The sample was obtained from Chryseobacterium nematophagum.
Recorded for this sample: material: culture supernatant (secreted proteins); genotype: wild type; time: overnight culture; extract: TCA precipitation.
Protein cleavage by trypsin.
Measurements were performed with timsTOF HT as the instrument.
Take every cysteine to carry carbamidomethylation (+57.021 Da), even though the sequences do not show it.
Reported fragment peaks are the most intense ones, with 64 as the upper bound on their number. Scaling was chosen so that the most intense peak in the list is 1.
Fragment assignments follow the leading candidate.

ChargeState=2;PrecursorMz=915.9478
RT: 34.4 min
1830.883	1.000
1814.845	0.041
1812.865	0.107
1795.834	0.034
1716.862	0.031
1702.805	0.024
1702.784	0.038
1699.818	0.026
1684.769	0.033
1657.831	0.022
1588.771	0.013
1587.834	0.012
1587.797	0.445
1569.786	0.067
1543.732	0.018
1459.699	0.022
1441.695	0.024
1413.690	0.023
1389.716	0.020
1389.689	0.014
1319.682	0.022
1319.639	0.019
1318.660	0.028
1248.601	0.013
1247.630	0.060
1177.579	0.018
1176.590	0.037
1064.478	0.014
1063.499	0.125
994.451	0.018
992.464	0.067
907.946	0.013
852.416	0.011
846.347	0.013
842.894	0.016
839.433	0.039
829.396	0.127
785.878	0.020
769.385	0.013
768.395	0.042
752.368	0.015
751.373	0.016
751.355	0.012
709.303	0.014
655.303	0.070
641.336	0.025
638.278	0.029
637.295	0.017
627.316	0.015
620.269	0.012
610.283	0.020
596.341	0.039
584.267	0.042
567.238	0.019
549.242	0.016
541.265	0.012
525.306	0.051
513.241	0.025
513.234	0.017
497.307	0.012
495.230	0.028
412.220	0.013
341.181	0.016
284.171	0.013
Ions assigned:
| m/z | ion |
|---|---|
| 1830.883 | precursor |
| 1587.797 | y15 |
| 829.396 | y7 |
| 1063.499 | y9 |
| 655.303 | b7 |
| 1569.786 | y15-H2O |
| 992.464 | y8 |
| 1247.630 | y11 |
| 525.306 | internal-PTAAAL |
| 584.267 | b6 |
| 768.395 | b8 |
| 839.433 | b9 |
| 1176.590 | y10 |
| 1684.769 | b16 |
| 1716.862 | y16 |
| 638.278 | b7-NH3 |
| 1318.660 | y12 |
| 495.230 | internal-DKNH |
| 1699.818 | y16-NH3 |
| 641.336 | y5 |
| 785.878 | y15-NH3^2+ |
| 567.238 | b6-NH3 |
| 513.234 | b5 |
| 637.295 | b7-H2O |
| 842.894 | b16^2+ |
| 341.181 | internal-PTAA |
| 1389.689 | y13 |
| 412.220 | internal-PTAAA |
| 284.171 | y2 |
| 751.355 | b8-NH3 |
Peptide: NEPTAAALAYGMDKNHK [confident, 99%]
Molecular formula: C78H123N23O26S | Mass error: +4.4 ppm | Matched intensity: 77% | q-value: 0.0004 | Organism: Chryseobacterium nematophagum | Stretches of unproven order: P3-T4, G11-M12, D13-N15